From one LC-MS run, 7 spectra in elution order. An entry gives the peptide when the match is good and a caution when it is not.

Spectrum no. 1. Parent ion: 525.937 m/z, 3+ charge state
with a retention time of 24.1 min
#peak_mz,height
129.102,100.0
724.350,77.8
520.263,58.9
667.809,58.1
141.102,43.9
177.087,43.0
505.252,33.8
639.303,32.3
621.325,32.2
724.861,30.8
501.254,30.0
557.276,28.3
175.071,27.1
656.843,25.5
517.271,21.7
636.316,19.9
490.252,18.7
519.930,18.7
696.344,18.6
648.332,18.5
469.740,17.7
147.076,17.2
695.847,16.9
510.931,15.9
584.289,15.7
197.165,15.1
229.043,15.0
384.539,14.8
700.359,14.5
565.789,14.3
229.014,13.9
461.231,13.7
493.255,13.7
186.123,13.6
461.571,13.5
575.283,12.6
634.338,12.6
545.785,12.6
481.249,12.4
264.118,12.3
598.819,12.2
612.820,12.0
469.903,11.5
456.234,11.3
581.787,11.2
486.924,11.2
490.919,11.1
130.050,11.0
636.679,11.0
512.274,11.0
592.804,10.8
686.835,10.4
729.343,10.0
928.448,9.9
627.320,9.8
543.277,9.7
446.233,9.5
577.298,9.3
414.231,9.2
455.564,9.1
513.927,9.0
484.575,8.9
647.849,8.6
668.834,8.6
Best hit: KLD[+57.0215]ELRDEGKASSA (70%); or none of these (30%)
Fragment annotation: 177.087 y2 | 264.118 y3 | 520.263 y6 | 517.271 y10++ | 581.787 y11++ | 667.809 y12++ | 724.350 y13++ | 414.231 b3 | 543.277 b4 | 557.276 b9++ | 621.325 b10++ | 656.843 b11++ | 700.359 b12++ | 612.820 b10-NH3++ | 648.332 b11-NH3++ | 519.930 precursor-H2O+++

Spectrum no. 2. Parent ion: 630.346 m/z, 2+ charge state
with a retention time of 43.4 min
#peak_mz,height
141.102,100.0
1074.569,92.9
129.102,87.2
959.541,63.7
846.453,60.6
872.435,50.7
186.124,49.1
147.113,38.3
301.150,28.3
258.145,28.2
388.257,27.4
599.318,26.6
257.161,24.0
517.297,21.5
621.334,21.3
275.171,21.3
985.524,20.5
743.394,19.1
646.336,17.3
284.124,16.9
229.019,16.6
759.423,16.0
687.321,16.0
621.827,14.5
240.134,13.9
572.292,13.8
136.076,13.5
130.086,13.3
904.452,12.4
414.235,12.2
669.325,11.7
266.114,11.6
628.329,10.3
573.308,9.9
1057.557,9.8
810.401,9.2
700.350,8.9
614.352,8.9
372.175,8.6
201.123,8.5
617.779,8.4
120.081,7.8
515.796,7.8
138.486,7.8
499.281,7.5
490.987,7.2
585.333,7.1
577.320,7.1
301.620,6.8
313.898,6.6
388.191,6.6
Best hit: [+57.0215]-KDLSLEEIQK (80%); or K[+57.0215]DLSLEEIQK (10%)
Fragment annotation, assuming the first: 147.113 y1 | 275.171 y2 | 388.257 y3 | 517.297 y4 | 646.336 y5 | 759.423 y6 | 846.453 y7 | 959.541 y8 | 1074.569 y9 | 186.124 b1 | 301.150 b2 | 414.235 b3 | 614.352 b5 | 743.394 b6 | 872.435 b7 | 985.524 b8 | 129.102 y1-H2O | 130.086 y1-NH3 | 257.161 y2-H2O | 258.145 y2-NH3 | 628.329 y5-H2O | 284.124 b2-NH3 | 621.334 precursor-H2O++ | 621.827 precursor-NH3++ | 201.123 int(LS) | 372.175 int(LEE)

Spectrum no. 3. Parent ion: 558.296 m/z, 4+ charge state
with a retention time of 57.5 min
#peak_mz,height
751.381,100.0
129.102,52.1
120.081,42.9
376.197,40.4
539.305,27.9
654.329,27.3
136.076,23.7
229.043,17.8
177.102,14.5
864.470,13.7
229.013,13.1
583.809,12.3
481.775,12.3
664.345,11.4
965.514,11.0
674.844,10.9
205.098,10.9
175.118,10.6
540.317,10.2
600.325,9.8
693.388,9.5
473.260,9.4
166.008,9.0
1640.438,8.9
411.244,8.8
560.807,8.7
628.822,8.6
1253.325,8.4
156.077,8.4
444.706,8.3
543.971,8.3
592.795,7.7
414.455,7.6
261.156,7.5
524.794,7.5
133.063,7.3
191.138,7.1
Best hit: KDIDKQYVGFATLPN[+0.9840]QVHR (90%)
Fragment annotation: 175.118 y1 | 411.244 y3 | 539.305 y4 | 654.329 y5 | 751.381 y6 | 376.197 y6++ | 864.470 y7 | 965.514 y8 | 600.325 b5 | 583.809 y10-NH3++ | 674.844 b12-H2O++ | 177.102 int(GF-CO) | 205.098 int(GF) | 120.081 imm. F | 136.076 imm. Y

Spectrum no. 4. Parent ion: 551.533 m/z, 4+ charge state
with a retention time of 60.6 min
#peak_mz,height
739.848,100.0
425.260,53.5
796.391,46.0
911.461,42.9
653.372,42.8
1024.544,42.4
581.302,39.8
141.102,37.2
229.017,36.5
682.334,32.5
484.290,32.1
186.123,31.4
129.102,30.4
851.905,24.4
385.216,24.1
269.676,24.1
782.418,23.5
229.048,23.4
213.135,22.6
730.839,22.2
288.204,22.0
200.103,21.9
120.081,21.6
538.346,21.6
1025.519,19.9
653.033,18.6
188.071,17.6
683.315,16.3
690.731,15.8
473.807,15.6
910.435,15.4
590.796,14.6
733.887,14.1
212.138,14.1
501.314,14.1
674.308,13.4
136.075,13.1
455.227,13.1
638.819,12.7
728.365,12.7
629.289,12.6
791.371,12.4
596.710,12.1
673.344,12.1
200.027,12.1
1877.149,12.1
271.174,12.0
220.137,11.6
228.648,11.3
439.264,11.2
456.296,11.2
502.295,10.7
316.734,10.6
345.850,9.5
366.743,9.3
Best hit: [+57.0215]-KAQVQLDSDHLEEDIHRL (60%); or K[+57.0215]AQVQLDSDHLEEDIHRL (25%); or none of these (15%)
Fragment annotation, assuming the first: 288.204 y2 | 425.260 y3 | 213.135 y3++ | 538.346 y4 | 269.676 y4++ | 653.372 y5 | 782.418 y6 | 911.461 y7 | 1024.544 y8 | 581.302 y9++ | 638.819 y10++ | 682.334 y11++ | 455.227 y11+++ | 739.848 y12++ | 796.391 y13++ | 673.344 y17+++ | 186.123 b1 | 385.216 b3 | 484.290 b4 | 271.174 y2-NH3 | 730.839 y12-H2O++ | 851.905 y14-NH3++ | 120.081 b2-H2O++ | 456.296 a4 | 200.103 int(AQ)

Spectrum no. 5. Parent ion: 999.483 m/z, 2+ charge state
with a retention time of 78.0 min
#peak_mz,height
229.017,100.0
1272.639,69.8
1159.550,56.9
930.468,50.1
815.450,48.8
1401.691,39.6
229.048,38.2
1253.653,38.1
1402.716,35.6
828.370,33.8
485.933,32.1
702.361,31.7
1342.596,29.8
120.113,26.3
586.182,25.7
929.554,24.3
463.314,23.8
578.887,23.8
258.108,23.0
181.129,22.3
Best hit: KELTTEIDNN[+0.9840]IEQISSY (65%); or KELTTEIDN[+0.9840]NIEQISSY (25%)
Fragment annotation, assuming the first: 702.361 b6 | 815.450 b7 | 930.468 b8 | 1159.550 b10 | 1272.639 b11 | 1401.691 b12

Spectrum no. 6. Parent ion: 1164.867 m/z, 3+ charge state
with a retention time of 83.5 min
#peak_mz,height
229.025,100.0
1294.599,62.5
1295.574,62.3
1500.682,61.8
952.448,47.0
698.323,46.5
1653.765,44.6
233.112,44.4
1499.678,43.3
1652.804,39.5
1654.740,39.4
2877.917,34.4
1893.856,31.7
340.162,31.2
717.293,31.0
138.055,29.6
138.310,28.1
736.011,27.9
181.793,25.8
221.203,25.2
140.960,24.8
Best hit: KLYQSAGGM[+15.9949]PGGMPGGFPGGGAPPSGGASSGPTIEEVD picked at isotope +2 (60%); or none of these (40%)
Fragment annotation: 233.112 y2 | 1499.678 y16 | 952.448 b9 | 1294.599 b13 | 1500.682 b34++ | 340.162 int(PGGGA)

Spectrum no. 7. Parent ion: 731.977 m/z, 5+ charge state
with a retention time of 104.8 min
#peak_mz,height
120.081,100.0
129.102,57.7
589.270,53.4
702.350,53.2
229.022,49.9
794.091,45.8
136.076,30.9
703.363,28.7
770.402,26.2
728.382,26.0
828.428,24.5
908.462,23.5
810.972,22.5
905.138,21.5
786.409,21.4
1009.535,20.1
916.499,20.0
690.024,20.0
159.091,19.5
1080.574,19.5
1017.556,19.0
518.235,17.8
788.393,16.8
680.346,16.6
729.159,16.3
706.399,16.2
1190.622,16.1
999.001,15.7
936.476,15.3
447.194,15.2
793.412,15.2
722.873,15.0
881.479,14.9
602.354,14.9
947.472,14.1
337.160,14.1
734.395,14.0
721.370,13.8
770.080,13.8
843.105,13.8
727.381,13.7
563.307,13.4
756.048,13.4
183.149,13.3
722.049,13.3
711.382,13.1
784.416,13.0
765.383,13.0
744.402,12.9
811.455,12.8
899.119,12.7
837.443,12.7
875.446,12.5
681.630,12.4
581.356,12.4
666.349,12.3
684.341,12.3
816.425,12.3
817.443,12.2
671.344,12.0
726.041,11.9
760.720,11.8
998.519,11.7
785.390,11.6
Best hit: KHEDFDKAINVQEEKIAALQAFADQLIAAGHYA picked at isotope +1 (80%); or KHEDFDKAIN[+0.9840]VQEEKIAALQAFADQLIAAGHYA (5%); or none of these (15%)
Fragment annotation, assuming the first: 447.194 y4 | 518.235 y5 | 589.270 y6 | 702.350 y7 | 998.519 b17++ | 727.381 b19+++ | 770.080 b20+++ | 947.472 b25+++ | 786.409 y15-NH3++ | 728.382 precursor-NH3^5 | 337.160 int(AAGH) | 120.081 imm. F | 136.076 imm. Y

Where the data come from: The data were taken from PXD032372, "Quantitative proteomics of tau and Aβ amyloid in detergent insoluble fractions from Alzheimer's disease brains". Organism of origin: Homo sapiens. Conditions of this sample: material: frontal cortex; clinical group: Alzheimer's disease. Cleaved with Lys-N. Peptides were fragmented with HCD and the spectra were recorded on Orbitrap Eclipse.